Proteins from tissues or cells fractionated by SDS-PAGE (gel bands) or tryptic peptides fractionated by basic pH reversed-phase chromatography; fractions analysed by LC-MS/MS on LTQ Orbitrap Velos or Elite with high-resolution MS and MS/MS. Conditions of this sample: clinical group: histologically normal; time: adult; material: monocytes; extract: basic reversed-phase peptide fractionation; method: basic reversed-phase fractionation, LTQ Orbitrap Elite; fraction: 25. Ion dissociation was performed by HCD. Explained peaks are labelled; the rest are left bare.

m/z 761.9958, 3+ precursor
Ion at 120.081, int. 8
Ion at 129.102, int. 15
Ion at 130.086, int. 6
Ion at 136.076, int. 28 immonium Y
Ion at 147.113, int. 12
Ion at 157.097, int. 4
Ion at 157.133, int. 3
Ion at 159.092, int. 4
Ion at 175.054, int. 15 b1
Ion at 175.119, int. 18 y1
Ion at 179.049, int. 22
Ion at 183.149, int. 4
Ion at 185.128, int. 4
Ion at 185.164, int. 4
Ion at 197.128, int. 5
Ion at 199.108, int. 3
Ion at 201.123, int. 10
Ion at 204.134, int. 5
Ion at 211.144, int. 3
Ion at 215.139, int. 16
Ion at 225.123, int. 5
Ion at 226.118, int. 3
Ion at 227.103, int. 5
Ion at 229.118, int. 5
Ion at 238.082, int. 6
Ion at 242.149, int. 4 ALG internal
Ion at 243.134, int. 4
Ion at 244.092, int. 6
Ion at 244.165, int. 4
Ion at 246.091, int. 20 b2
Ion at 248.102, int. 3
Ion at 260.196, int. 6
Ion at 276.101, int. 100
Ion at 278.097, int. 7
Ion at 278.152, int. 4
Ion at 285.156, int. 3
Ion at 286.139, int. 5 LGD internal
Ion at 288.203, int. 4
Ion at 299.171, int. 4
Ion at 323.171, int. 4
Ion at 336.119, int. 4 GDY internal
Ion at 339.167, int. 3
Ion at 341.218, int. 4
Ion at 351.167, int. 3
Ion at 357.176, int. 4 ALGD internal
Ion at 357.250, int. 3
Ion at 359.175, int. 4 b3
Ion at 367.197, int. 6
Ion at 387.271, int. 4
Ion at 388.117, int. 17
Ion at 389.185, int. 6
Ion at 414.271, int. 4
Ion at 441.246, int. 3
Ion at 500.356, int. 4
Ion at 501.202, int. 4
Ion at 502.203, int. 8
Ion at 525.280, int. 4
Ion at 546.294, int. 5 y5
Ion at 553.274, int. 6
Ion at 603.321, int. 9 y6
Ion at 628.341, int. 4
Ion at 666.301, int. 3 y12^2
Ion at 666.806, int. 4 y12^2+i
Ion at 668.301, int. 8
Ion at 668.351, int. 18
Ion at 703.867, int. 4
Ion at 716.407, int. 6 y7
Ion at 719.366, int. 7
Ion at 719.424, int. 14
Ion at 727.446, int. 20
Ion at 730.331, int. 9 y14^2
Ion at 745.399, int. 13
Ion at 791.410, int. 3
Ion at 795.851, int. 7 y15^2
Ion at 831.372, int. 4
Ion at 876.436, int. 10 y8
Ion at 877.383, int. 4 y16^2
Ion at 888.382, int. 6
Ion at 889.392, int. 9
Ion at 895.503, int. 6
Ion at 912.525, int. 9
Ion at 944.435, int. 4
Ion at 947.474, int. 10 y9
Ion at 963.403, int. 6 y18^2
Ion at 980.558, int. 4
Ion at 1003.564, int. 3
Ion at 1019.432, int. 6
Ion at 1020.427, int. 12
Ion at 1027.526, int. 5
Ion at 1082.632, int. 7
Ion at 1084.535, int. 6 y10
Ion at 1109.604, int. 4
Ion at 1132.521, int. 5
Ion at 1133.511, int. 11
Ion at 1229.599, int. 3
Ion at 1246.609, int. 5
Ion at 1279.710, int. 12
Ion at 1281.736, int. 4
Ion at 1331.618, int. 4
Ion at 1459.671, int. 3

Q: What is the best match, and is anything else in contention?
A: [+43.0058]-MALGDYMGASC[+57.0215]HAC[+57.0215]IGGTNVR (very high, 99%)